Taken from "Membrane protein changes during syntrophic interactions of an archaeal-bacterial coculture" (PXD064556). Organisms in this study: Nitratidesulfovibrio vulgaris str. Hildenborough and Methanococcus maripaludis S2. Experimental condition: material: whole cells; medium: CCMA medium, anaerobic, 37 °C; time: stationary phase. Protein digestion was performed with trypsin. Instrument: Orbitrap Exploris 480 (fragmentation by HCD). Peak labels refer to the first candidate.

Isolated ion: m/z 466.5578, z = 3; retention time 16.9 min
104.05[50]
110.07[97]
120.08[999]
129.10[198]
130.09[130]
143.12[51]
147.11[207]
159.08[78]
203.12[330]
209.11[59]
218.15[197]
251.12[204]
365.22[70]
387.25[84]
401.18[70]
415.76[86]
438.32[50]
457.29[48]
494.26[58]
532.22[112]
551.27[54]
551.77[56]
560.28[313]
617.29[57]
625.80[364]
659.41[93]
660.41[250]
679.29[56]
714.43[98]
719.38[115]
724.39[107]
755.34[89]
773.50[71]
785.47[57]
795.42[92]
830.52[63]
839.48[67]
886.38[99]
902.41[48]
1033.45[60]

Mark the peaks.
120.08  imm F
625.80  y10^2+
560.28  y9^2+
147.11  y1
251.12  a2
129.10  y1-H2O
218.15  y2
130.09  y1-NH3
719.38  y6
532.22  int MERD
401.18  int ERD
365.22  y3
1033.45  b8
494.26  y4
617.29  y10-NH3^2+
679.29  b5
551.77  y9-NH3^2+
551.27  y9-H2O^2+
104.05  imm M

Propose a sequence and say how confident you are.
FMERDPQEFAK
Certainty: secure, 99%

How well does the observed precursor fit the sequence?
theoretical_mz=466.5555; error=+5.0 ppm.